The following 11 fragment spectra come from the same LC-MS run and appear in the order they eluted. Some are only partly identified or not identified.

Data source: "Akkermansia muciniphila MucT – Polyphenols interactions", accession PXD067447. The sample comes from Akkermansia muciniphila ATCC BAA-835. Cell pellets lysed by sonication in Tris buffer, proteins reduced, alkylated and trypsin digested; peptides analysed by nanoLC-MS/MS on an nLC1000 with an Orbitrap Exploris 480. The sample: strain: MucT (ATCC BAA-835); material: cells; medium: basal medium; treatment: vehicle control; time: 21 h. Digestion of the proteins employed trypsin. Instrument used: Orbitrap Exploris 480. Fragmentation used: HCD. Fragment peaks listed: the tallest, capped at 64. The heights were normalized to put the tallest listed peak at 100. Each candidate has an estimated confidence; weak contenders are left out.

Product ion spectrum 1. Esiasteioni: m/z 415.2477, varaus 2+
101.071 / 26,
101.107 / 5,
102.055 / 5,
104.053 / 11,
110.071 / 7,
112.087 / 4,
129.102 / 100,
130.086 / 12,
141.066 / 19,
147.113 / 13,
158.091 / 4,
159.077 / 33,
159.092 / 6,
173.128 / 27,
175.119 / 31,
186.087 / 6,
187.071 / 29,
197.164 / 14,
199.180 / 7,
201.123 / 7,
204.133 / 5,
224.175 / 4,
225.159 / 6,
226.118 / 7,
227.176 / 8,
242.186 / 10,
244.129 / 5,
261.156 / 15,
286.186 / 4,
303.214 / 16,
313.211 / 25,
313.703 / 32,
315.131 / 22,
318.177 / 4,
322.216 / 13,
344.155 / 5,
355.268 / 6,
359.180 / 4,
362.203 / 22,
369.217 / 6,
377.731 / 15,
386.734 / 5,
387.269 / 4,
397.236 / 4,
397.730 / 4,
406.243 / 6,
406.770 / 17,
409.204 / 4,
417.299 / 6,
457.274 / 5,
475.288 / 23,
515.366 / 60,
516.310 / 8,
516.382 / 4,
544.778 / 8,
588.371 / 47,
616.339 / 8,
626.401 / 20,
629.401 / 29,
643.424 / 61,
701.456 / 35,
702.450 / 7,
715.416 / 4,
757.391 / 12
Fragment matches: no assignments
Peptide: not identified
Part of the spectrum fits: KLILTNK [z=2] - 147.113: y1, 242.186: b2, 261.156: y2, 355.268: b3, 362.203: y3, 475.288: y4, 588.371: y5, 701.456: y6

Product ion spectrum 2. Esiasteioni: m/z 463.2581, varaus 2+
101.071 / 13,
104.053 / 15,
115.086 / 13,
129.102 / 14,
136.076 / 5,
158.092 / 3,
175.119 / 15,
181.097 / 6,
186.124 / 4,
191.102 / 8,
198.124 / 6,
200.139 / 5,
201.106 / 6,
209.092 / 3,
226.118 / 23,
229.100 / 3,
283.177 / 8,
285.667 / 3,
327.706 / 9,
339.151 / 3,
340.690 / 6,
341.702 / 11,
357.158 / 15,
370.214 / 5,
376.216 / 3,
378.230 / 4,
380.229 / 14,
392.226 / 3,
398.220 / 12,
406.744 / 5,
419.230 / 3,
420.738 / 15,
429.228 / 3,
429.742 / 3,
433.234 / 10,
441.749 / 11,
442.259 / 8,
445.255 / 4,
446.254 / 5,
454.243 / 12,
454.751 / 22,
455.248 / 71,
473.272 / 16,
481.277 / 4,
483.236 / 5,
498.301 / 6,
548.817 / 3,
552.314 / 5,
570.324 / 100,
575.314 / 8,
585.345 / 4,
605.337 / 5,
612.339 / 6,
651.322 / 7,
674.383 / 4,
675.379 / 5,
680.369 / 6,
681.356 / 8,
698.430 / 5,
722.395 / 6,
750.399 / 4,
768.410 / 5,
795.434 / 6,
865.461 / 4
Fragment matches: no assignments
Peptide: not identified
Part of the spectrum fits: MPQPPGKTA [z=2] - 191.102: y2, 229.100: b2, 357.158: b3, 376.216: y4, 473.272: y5, 570.324: y6, 795.434: y8

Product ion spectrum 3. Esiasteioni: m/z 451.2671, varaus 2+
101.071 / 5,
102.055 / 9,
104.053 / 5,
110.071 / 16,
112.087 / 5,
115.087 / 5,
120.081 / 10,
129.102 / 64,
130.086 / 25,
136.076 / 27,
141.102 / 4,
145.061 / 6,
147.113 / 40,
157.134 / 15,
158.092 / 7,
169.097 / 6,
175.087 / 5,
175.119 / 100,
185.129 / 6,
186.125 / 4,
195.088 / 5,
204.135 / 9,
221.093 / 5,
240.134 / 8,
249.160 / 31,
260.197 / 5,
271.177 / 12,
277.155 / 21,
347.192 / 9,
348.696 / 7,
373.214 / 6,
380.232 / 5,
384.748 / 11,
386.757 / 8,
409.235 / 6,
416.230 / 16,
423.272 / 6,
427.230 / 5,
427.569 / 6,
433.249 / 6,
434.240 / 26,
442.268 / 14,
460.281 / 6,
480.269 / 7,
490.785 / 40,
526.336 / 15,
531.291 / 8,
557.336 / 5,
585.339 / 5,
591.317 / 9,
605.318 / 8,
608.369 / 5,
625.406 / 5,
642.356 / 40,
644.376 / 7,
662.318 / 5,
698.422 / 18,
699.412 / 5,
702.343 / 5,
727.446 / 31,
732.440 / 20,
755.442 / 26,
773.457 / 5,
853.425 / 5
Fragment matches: no assignments
Peptide: no confident match

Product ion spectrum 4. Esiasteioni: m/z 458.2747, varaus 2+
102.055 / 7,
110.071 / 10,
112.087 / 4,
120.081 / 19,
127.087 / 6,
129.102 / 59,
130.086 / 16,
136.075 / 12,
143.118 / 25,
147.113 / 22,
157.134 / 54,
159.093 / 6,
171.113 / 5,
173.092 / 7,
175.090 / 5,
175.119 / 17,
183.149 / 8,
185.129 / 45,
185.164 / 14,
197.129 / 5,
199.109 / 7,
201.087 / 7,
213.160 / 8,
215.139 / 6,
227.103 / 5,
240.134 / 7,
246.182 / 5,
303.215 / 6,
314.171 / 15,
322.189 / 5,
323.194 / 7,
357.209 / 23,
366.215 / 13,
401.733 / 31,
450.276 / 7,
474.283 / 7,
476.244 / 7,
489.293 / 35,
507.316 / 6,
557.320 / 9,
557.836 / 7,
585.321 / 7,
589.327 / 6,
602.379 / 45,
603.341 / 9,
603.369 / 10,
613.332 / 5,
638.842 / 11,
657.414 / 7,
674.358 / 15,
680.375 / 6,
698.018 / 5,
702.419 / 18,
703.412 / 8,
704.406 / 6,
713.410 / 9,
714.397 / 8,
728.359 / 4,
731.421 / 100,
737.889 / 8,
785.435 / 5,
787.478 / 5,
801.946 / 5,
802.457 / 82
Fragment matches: 147.113: y1, 303.215: y2, 489.293: y3, 602.379: y4, 731.421: y5, 366.215: y5²⁺, 802.457: y6, 401.733: y6²⁺, 185.129: b2, 314.171: b3, 613.332: b5, 129.102: y1-H2O, 130.086: y1-NH3, 713.410: y5-H2O, 714.397: y5-NH3, 357.209: y5-H2O²⁺, 785.435: y6-NH3, 157.134: a2, 173.092: int(AE-CO), 201.087: int(AE), 102.055: imm(E), 112.087: imm(R-NH3), 159.093: imm(W)
Peptide: LAELWRK (95%)
Mods: none
Precursor error: +1.2 ppm
Order not shown by the fragments: none

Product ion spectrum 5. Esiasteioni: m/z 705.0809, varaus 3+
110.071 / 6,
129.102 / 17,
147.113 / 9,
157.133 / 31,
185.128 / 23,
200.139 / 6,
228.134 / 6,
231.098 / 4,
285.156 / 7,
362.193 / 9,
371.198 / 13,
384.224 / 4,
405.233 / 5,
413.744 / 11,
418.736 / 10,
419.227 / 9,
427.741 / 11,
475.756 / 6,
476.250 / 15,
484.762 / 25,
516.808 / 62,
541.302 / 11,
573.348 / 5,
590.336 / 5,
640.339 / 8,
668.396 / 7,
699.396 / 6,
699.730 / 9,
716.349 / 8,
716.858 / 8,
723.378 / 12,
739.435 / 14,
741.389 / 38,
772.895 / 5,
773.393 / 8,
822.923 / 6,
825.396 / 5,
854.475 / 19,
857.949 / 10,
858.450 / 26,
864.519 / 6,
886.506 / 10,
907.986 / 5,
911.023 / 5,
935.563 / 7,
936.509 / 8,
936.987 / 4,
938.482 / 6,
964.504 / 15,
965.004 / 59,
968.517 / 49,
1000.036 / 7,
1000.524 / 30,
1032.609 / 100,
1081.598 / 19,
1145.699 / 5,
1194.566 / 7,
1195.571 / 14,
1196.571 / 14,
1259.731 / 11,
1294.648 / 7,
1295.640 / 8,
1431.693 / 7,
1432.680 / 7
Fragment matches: no assignments
Peptide: unidentified

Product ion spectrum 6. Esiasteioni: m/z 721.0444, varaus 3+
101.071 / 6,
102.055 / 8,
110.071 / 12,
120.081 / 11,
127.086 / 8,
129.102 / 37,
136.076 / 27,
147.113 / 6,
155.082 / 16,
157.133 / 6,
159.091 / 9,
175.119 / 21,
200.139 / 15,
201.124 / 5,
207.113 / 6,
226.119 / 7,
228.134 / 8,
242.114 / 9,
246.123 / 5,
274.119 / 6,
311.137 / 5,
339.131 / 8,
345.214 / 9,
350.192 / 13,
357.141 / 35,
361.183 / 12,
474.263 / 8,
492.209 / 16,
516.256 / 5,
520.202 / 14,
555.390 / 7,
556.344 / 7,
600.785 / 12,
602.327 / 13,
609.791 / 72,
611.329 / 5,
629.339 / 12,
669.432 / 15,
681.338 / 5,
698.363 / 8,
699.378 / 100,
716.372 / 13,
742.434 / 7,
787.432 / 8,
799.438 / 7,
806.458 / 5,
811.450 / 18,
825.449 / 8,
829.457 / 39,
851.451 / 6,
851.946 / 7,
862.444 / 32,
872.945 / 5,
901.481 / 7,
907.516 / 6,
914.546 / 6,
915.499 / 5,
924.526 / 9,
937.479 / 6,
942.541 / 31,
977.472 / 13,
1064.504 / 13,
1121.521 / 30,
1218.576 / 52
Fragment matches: no assignments
Peptide: no reliable match

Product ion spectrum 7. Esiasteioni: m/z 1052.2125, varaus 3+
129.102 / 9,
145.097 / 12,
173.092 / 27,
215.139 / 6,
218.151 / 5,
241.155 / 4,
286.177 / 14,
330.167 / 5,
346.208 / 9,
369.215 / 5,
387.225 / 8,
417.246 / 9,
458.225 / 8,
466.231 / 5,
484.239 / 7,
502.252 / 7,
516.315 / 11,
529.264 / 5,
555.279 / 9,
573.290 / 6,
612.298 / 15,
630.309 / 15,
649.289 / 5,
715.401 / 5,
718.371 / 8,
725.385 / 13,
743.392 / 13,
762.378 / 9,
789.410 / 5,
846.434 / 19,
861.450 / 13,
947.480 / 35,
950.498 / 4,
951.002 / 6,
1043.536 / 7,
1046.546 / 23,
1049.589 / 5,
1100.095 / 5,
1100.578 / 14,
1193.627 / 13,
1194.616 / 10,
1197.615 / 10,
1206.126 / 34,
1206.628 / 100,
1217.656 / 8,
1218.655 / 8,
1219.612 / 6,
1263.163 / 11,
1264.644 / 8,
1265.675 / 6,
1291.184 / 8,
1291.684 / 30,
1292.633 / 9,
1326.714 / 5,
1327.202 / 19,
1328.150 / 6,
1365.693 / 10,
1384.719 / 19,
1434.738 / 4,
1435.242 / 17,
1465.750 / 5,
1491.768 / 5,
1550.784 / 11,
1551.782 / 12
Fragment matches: 218.151: y2, 145.097: y3²⁺, 346.208: y4, 417.246: y5, 516.315: y6, 718.371: y8, 789.410: y9, 846.434: y10, 947.480: y11, 1046.546: y12, 1193.627: y13, 1264.644: y14, 1365.693: y15, 1550.784: y17, 950.498: y20²⁺, 1043.536: y22²⁺, 1206.126: y25²⁺, 1291.184: y27²⁺, 1434.738: y30²⁺, 173.092: b2, 286.177: b3, 387.225: b4, 502.252: b5, 573.290: b6, 630.309: b7, 743.392: b8, 129.102: y1-H2O, 1197.615: y25-NH3²⁺, 369.215: b4-H2O, 484.239: b5-H2O, 555.279: b6-H2O, 612.298: b7-H2O, 725.385: b8-H2O, 715.401: a8, 215.139: int(LT), 330.167: int(LTD), 951.002: y20²⁺ iso1, 1206.628: y25²⁺ iso1, 1291.684: y27²⁺ iso1, 1435.242: y30²⁺ iso1, 1551.782: y17 iso1
Peptide: TALTDAGLPDIGEHLVGQTAFVTGASDVAGAAK via the M+1 peak (90%)
Mods: none
Order not shown by the fragments: T1-A2, P9-I11, G12-E13, H14-V16, G17-Q18, S26-D27, A32-K33

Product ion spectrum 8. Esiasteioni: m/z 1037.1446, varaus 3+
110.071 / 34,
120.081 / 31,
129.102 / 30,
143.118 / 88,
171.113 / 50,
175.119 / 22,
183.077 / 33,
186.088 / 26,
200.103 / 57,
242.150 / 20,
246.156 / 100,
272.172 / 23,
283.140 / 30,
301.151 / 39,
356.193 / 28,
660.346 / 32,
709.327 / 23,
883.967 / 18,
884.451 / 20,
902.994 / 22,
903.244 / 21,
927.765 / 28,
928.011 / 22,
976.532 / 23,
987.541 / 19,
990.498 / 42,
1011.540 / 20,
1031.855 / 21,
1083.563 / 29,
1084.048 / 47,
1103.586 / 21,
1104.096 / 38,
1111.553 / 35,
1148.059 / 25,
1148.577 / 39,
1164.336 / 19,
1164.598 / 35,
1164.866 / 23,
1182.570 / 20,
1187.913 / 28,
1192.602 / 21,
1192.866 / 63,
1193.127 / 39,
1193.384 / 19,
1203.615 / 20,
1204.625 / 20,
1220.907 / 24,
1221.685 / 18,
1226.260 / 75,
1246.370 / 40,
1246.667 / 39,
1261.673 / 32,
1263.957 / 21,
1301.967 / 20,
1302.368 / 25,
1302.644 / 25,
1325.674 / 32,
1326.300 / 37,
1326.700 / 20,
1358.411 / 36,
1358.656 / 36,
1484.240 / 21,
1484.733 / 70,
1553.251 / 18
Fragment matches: no assignments
Peptide: unassigned

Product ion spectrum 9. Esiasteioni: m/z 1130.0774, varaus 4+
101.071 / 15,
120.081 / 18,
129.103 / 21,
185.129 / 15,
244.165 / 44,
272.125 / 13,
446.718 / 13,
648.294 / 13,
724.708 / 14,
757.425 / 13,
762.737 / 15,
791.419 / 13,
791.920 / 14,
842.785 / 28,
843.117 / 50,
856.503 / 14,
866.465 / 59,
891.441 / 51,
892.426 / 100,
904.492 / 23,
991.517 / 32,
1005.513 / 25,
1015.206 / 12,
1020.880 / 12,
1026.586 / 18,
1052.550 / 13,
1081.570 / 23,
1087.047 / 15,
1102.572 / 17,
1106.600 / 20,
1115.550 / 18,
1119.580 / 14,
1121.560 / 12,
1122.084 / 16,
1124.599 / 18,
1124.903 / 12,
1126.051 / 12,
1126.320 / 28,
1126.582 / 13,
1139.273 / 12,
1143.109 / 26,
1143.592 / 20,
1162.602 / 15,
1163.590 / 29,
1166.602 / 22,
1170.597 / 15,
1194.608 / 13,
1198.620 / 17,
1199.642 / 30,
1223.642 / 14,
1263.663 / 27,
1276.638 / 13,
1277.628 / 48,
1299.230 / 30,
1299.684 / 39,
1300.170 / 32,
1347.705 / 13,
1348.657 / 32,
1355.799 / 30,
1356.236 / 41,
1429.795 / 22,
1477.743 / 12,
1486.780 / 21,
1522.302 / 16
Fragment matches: no assignments
Peptide: unknown

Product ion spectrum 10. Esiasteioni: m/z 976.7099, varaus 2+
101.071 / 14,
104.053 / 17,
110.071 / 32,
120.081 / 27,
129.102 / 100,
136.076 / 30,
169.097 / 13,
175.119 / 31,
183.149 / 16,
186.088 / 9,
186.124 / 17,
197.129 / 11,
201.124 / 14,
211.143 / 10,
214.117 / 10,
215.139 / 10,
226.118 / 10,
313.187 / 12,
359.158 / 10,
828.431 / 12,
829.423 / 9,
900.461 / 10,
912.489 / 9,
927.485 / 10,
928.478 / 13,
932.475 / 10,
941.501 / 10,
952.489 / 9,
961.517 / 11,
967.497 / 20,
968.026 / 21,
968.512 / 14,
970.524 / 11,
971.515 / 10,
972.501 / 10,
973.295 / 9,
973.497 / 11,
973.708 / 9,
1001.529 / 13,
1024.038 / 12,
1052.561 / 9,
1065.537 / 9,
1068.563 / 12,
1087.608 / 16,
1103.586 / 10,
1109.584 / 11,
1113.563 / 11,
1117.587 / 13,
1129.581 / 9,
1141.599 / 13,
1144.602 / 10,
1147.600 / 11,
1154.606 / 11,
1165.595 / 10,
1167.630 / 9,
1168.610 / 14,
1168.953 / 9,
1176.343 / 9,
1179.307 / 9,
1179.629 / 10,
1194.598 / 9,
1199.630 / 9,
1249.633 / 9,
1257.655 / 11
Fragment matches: no assignments
Peptide: none found

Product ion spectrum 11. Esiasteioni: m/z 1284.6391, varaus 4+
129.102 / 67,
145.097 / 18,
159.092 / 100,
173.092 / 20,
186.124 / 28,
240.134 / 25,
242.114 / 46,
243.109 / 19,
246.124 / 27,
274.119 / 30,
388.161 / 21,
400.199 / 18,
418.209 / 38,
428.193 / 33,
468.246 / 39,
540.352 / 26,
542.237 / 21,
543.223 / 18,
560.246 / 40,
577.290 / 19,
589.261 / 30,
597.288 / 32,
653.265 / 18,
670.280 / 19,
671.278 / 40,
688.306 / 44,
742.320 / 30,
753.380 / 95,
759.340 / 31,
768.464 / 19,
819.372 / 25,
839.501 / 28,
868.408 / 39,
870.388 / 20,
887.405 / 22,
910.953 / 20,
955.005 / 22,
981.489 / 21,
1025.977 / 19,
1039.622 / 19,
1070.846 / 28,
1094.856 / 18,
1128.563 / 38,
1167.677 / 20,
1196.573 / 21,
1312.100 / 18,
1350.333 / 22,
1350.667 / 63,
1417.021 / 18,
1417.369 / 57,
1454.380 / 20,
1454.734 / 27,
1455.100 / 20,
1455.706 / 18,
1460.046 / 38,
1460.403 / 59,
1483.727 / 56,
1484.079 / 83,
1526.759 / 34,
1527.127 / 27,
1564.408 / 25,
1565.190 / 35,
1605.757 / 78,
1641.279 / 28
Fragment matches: no assignments
Peptide: no reliable match